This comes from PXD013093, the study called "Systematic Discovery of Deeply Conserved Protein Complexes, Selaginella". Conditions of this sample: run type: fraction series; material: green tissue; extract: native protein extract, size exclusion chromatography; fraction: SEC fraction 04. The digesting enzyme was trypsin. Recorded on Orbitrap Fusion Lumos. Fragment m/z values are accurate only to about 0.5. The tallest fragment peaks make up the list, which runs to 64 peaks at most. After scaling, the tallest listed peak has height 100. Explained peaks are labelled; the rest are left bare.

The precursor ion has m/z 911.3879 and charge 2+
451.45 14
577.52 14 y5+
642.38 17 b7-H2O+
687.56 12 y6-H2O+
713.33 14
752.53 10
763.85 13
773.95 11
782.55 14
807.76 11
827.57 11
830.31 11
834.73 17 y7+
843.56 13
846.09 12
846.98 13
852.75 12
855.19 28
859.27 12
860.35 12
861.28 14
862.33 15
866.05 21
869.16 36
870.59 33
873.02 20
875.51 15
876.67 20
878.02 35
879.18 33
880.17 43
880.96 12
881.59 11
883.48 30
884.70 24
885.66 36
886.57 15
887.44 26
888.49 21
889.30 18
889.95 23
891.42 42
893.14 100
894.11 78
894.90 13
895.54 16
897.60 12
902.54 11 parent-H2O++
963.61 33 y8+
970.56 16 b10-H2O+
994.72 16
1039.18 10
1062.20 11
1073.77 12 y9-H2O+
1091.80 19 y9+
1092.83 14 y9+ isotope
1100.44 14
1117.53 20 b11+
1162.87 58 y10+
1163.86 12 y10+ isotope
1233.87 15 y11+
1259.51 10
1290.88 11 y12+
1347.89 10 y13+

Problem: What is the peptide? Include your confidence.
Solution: EEESGGAAQEEQTEAEK (99%)